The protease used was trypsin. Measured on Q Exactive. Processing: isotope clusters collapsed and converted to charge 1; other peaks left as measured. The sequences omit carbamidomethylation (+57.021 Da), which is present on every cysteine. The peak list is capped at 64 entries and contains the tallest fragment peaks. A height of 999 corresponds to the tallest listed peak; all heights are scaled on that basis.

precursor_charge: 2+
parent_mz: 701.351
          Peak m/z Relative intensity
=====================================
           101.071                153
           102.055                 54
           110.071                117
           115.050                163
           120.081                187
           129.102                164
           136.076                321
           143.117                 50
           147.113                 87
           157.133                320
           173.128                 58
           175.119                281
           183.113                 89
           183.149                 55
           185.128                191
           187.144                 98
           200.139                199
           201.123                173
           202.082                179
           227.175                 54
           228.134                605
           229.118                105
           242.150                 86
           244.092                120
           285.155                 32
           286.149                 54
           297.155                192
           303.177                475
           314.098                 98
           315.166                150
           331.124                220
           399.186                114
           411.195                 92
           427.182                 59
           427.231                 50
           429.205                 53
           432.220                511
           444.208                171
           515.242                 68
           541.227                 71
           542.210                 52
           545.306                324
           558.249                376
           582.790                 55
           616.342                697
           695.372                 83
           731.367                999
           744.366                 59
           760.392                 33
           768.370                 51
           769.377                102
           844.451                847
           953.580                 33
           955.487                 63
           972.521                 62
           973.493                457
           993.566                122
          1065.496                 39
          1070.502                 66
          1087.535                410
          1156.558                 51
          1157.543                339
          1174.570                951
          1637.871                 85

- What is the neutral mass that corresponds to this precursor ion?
  (m/z − 1.00728) × 2 = 1400.687 Da.

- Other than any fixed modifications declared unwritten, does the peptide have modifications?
  Yep: carbamylation on the N-terminus.

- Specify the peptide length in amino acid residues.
  Number of residues: 12.

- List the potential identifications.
  (carb)-AISNELDALEQR
Probability correct: 0.85

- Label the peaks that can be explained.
  101.071 immonium Q
102.055 immonium E
115.050 b1
157.133 internal AL-CO
173.128 internal IS-CO
175.119 y1
183.113 internal IS-H2O
185.128 internal AL
200.139 a2
201.123 internal IS
202.082 internal SN
228.134 b2
229.118 internal LD
244.092 internal NE
286.149 y2-NH3
297.155 b3-H2O
303.177 y2
315.166 b3
331.124 internal SNE
411.195 b4-H2O
429.205 b4
432.220 y3
444.208 internal ISNE
541.227 b5-NH3
545.306 y4
558.249 b5
616.342 y5
731.367 y6
844.451 y7
955.487 y8-H2O
973.493 y8
1070.502 y9-NH3
1087.535 y9
1156.558 y10-H2O
1157.543 y10-NH3
1174.570 y10